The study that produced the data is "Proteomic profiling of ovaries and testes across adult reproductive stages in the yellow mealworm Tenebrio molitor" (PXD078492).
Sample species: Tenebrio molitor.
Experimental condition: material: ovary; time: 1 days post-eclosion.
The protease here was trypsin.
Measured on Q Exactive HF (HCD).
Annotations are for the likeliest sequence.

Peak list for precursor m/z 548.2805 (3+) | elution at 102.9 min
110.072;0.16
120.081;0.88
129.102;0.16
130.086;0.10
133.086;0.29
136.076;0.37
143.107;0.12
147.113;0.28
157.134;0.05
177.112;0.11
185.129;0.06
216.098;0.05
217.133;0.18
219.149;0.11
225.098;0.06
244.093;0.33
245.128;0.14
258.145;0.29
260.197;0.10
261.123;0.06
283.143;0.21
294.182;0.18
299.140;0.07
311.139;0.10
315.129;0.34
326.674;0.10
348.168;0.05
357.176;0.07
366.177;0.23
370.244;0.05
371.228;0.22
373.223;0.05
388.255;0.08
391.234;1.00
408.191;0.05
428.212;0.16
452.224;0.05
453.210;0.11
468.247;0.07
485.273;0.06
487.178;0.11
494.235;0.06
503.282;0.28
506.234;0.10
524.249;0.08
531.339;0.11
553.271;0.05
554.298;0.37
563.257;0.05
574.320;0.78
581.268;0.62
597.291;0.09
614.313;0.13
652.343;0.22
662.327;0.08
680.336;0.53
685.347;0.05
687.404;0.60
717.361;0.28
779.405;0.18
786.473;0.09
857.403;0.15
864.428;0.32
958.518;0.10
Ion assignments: 147.11 = y1; 294.18 = y2; 391.23 = y3; 554.30 = y4; 717.36 = y5; 864.43 = y6; 366.18 = b3; 453.21 = b4; 524.25 = b5; 581.27 = b6; 680.34 = b7; 779.41 = b8; 129.10 = y1-H2O; 130.09 = y1-NH3; 373.22 = y3-H2O; 348.17 = b3-H2O; 506.23 = b5-H2O; 563.26 = b6-H2O; 662.33 = b7-H2O; 553.27 = a6; 652.34 = a7; 216.10 = int SAG; 217.13 = int PF-CO; 225.10 = int HS; 245.13 = int PF; 261.12 = int YP; 283.14 = int FY-CO; 311.14 = int FY; 408.19 = int YPF; 110.07 = immonium H; 120.08 = immonium F; 136.08 = immonium Y
Ranking:
- DIHSAGVVFYYPFK | high, 99%
Modifications: none
Formula: C81H111N17O20
Monoisotopic mass: 1641.8191 Da
Precursor mass error: +0.3 ppm
Intensity explained: 58%
Cleavages seen: 11 of 13
Observed mass: 1641.820 Da
Order not shown by the fragments: D1-H3
Another precursor seems to contribute: SGLINEAGDVLADQIK/3 at m/z 548.29, with 258.15 = b3; 260.20 = y2; 371.23 = b4; 388.26 = y3; 485.27 = b5; 503.28 = y4; 574.32 = y5; 614.31 = b6; 685.35 = b7; 687.40 = y6; 786.47 = y7; 857.40 = b9; 958.52 = y9